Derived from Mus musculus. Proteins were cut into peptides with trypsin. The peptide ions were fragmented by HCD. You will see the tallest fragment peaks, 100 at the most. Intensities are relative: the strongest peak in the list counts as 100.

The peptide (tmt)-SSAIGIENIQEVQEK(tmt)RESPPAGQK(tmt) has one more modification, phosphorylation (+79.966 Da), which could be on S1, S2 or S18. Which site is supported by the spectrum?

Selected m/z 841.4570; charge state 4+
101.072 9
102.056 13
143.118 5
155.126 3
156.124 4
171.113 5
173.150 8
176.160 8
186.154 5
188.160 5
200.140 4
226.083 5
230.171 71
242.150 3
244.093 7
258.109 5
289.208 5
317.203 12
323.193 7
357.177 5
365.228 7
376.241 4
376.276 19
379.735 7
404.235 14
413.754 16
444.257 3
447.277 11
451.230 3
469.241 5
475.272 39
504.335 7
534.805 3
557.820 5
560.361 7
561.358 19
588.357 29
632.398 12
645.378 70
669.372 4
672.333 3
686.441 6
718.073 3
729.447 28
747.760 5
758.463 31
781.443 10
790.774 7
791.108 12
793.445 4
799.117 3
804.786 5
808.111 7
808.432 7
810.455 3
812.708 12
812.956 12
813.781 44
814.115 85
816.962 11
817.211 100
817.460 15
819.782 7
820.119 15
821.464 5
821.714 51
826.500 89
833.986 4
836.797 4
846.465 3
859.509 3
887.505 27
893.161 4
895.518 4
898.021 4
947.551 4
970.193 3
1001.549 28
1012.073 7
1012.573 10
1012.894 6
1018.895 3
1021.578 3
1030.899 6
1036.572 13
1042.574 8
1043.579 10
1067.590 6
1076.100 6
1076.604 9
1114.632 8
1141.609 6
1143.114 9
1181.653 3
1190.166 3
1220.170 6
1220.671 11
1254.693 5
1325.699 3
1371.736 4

When tested against b3 at 475.272, b5 at 645.378 and b6 at 758.463, the placement at S18 holds and the placement at S2 does not. Ion(s) b3 at 475.272, b5 at 645.378 and b6 at 758.463: match for S18, no match for S1. S18 carries the modification: (tmt)-SSAIGIENIQEVQEK(tmt)RES(ph)PPAGQK(tmt).

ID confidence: almost certain, 99%
Peak assignments:
826.50 → y6
230.17 → cleaved tag
645.38 → b5
475.27 → b3
758.46 → b6
588.36 → b4
729.45 → y5
1001.55 → b8
887.51 → b7
561.36 → y3
376.28 → y1
413.75 → y6(2+)
404.24 → b2
102.06 → immonium E
317.20 → b1
791.11 → b17(3+) 13C
632.40 → y4
1220.67 → b18-H3PO4(2+) 13C
816.96 → prec-H3PO4(4+)
447.28 → a3
1012.57 → y14-H3PO4(2+) 13C
101.07 → immonium Q
1076.60 → y15-H3PO4(2+) 13C
1114.63 → b9
244.09 → internal EN
790.77 → b17(3+)
504.34 → y2
1012.07 → y14-H3PO4(2+)
560.36 → a4
365.23 → y5(2+)
1220.17 → b18-H3PO4(2+)
1076.10 → y15-H3PO4(2+)
143.12 → internal IG-CO
171.11 → internal IG
747.76 → b16(3+)
226.08 → internal EN-H2O
289.21 → a1
357.18 → internal IEN
258.11 → internal QE
376.24 → a2
1371.74 → b11
895.52 → y7-H3PO4
898.02 → y12-H3PO4(2+)
947.55 → y13-H3PO4(2+)
833.99 → y11-H3PO4(2+)
859.51 → a7
242.15 → internal IQ
451.23 → internal PPAGQ